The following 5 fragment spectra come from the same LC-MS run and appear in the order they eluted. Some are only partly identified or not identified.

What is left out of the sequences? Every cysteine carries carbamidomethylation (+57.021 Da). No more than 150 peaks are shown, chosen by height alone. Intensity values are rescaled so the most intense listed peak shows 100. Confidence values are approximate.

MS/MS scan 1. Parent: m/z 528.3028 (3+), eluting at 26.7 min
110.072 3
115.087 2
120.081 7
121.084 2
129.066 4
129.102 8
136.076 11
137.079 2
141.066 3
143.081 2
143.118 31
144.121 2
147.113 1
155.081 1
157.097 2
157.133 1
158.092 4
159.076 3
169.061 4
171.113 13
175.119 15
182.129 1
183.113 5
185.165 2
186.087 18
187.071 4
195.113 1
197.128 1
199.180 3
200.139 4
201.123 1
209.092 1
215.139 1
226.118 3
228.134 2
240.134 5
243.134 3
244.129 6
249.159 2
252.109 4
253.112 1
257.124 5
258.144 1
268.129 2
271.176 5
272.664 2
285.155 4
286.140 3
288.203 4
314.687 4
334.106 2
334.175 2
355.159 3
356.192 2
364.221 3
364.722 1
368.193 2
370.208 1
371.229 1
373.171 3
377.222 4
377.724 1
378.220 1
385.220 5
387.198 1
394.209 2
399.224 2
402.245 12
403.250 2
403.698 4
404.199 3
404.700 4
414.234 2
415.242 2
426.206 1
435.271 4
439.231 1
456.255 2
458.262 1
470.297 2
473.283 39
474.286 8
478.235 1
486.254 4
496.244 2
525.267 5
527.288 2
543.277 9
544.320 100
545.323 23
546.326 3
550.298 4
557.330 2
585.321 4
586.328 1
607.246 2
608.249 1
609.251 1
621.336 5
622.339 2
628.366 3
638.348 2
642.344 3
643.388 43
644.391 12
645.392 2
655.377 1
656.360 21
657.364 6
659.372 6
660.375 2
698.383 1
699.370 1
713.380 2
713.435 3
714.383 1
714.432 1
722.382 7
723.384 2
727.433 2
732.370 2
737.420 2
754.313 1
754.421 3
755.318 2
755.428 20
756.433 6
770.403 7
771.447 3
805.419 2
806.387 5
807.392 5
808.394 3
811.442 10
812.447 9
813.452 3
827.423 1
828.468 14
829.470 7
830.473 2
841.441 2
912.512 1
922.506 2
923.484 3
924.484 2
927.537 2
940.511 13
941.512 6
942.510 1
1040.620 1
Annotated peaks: 175.119 -> y1 | 288.203 -> y2 | 402.245 -> y3 | 473.283 -> y4 | 544.320 -> y5 | 272.664 -> y5++ | 171.113 -> b2 | 286.140 -> b3 | 414.234 -> b4 | 642.344 -> b6 | 158.092 -> y1-NH3 | 271.176 -> y2-NH3 | 385.220 -> y3-NH3 | 456.255 -> y4-NH3 | 698.383 -> y13-NH3++ | 268.129 -> b3-H2O | 143.118 -> a2 | 258.144 -> a3 | 257.124 -> int(AAN) | 285.155 -> int(VGQ) | 370.208 -> int(GQIA) | 144.121 -> a2 iso1 | 403.250 -> y3 iso1 | 474.286 -> y4 iso1 | 545.323 -> y5 iso1 | 546.326 -> y5 iso2
Proposed peptide: GIDKDLVGQIAANIR (prob. 0.98)

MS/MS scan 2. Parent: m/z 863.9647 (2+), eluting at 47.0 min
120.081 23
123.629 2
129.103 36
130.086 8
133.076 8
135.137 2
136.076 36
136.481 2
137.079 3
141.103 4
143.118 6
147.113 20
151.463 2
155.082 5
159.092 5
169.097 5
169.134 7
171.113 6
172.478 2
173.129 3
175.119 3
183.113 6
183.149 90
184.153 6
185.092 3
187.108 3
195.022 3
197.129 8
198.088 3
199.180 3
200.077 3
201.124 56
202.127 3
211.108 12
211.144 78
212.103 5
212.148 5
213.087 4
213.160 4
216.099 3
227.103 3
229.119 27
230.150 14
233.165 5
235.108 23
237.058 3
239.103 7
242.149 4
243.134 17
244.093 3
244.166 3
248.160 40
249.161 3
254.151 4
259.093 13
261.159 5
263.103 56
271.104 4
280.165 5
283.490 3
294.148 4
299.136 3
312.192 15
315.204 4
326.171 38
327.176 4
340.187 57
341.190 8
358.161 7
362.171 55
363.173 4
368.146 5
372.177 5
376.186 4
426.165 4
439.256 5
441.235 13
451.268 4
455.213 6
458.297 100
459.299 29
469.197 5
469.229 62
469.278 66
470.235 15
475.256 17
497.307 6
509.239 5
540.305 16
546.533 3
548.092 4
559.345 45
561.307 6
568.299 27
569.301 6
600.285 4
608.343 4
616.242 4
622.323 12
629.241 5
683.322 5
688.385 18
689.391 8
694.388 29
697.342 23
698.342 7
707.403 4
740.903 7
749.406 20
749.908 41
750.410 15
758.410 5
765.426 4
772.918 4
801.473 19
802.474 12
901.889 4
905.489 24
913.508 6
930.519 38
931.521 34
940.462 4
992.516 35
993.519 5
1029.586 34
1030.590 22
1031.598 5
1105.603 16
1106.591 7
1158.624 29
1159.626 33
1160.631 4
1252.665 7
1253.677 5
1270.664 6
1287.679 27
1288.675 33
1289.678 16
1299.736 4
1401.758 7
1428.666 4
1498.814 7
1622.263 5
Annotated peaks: 147.113 -> y1 | 315.204 -> y3 | 469.278 -> y5 | 694.388 -> y8 | 905.489 -> y10 | 992.516 -> y11 | 1105.603 -> y12 | 1252.665 -> y13 | 263.103 -> b2 | 362.171 -> b3 | 475.256 -> b4 | 622.323 -> b5 | 129.103 -> y1-H2O | 130.086 -> y1-NH3 | 201.124 -> y2-NH3 | 235.108 -> a2 | 299.136 -> int(SPN) | 120.081 -> Imm-F | 202.127 -> y2-NH3 iso1 | 363.173 -> b3 iso1 | 993.519 -> y11 iso1 | 1253.677 -> y13 iso1
Proposed peptide: DFVIFISPNPGAPGPAK (prob. 0.99)

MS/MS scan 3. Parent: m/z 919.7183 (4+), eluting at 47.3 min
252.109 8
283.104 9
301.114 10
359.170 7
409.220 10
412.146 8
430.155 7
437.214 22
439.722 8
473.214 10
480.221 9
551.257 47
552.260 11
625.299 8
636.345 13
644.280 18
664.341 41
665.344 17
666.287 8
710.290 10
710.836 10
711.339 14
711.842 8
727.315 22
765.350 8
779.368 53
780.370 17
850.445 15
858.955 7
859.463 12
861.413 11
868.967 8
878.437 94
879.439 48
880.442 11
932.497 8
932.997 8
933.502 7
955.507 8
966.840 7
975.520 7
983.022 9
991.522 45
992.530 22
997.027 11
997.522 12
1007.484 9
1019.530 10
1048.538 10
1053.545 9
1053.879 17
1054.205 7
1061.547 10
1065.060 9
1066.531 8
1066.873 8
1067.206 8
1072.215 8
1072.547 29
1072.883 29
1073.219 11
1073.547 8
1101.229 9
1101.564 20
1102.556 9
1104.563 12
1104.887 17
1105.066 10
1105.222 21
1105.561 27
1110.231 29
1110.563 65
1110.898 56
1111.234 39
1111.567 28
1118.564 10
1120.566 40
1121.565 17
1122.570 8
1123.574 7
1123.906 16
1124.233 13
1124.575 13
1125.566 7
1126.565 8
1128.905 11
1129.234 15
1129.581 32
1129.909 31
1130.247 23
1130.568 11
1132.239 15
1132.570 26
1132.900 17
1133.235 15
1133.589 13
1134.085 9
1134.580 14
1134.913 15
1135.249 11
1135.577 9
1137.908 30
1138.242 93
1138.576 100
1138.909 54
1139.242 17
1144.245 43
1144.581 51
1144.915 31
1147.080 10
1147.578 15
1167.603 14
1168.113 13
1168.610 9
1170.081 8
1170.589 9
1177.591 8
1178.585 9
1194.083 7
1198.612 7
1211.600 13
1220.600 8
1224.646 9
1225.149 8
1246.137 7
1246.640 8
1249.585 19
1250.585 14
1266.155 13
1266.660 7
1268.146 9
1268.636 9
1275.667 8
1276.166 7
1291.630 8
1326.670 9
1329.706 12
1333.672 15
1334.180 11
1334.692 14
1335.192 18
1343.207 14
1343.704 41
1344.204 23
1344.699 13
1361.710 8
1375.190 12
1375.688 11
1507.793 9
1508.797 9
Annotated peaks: no ion series assigned
Proposed peptide: no confident match

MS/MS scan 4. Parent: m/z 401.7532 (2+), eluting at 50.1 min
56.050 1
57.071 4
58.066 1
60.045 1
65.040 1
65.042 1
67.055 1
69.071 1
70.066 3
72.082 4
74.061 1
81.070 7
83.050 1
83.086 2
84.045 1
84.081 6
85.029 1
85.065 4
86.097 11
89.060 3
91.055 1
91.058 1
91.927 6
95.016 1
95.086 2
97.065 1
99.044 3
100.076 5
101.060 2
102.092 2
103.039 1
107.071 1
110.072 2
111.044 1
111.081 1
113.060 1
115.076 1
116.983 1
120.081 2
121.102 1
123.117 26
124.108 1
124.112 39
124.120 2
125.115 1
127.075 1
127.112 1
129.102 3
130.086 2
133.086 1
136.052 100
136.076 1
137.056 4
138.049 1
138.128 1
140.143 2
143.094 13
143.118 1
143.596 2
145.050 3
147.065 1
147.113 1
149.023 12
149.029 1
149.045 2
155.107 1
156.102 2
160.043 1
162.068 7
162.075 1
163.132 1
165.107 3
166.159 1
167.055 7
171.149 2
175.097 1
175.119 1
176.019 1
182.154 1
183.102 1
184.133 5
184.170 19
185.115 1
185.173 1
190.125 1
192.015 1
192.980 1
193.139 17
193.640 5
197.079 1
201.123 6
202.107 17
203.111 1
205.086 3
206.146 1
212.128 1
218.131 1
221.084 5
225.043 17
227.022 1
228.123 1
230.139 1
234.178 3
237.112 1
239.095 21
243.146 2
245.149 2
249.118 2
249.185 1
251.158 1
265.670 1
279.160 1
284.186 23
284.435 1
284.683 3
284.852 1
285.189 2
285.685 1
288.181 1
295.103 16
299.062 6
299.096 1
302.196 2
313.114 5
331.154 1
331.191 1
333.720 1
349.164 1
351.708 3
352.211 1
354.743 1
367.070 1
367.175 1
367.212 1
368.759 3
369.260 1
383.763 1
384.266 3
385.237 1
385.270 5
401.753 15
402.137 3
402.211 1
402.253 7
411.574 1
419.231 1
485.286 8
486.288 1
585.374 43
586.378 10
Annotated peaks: no ion series assigned
Proposed peptide: none found

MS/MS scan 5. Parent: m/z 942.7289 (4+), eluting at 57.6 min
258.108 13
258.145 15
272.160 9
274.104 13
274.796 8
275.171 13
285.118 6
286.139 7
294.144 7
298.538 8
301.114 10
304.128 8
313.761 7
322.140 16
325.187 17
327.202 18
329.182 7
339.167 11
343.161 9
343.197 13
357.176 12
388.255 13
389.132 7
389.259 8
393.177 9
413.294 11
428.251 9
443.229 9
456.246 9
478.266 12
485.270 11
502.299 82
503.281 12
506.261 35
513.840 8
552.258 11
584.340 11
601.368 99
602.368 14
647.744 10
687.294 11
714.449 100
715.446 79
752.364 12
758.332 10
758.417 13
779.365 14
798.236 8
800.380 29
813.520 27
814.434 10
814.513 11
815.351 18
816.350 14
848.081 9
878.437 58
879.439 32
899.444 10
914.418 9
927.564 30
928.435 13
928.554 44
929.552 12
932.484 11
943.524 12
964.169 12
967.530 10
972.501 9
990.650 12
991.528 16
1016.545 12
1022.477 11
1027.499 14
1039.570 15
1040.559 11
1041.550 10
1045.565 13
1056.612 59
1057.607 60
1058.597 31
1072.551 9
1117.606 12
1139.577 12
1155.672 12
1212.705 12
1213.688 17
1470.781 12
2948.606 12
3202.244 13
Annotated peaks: 275.171 -> y2 | 388.255 -> y3 | 502.299 -> y4 | 601.368 -> y5 | 714.449 -> y6 | 813.520 -> y7 | 927.564 -> y8 | 1056.612 -> y9 | 1155.672 -> y10 | 272.160 -> b3 | 343.197 -> b4 | 506.261 -> b5 | 258.145 -> y2-NH3 | 485.270 -> y4-NH3 | 584.340 -> y5-NH3 | 1039.570 -> y9-NH3 | 878.437 -> y17-NH3++ | 325.187 -> b4-H2O | 478.266 -> a5 | 258.108 -> int(GAE) | 274.104 -> int(DTG) | 304.128 -> int(SAY-H2O) | 322.140 -> int(SAY) | 327.202 -> int(NVI) | 343.161 -> int(VEN) | 389.132 -> int(DTGD) | 456.246 -> int(ENVI) | 602.368 -> y5 iso1 | 715.446 -> y6 iso1 | 1057.607 -> y9 iso1
Proposed peptide: AISAYMVDTGDTELTVLKSGAEGSSEVENVIVNLQK (prob. 0.90)

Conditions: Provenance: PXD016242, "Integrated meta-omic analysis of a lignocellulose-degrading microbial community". Recorded for this sample: organism: SEM1b microbial consortium (Ruminiclostridium thermocellum, Coprothermobacter proteolyticus, Methanothermobacter thermautotrophicus and others); material: cells from culture; medium: spruce cellulose medium; time: 13 h. The sample was digested using trypsin. Instrument: Q Exactive, HCD.